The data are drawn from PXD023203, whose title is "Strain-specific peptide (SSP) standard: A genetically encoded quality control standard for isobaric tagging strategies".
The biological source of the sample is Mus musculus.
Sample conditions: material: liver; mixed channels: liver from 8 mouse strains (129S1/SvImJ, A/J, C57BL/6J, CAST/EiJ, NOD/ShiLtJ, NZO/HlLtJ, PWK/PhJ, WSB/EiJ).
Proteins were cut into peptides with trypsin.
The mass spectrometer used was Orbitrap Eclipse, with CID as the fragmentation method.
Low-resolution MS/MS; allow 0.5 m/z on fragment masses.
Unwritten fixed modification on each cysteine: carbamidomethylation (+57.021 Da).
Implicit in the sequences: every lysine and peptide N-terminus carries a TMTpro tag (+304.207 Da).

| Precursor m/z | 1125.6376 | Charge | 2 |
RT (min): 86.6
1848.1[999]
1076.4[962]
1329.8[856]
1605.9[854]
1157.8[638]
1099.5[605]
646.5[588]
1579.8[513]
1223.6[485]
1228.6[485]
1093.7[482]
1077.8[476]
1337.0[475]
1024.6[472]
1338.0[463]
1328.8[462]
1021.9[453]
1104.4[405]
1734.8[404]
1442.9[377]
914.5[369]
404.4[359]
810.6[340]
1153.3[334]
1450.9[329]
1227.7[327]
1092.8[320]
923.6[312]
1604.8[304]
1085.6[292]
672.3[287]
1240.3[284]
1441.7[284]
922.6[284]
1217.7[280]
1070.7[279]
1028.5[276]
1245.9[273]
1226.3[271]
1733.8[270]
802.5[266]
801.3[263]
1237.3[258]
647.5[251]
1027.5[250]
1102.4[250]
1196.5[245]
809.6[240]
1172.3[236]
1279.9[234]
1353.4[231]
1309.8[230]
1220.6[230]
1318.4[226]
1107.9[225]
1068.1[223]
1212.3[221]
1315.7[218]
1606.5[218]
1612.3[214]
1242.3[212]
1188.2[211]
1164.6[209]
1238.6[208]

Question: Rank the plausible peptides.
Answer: VLEYLTAEILELAGNAAR (confident, 99%)

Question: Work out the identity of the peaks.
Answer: 404.4 b1 | 646.5 b3 | 647.5 b3 isotope | 672.3 y7 | 801.3 y8 | 809.6 b4 | 914.5 y9 | 922.6 b5 | 1027.5 y10 | 1223.6 b8 | 1227.7 y12 | 1328.8 y13 | 1337.0 b9 | 1338.0 b9 isotope | 1441.7 y14 | 1604.8 y15 | 1733.8 y16

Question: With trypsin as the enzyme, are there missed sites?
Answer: Zero.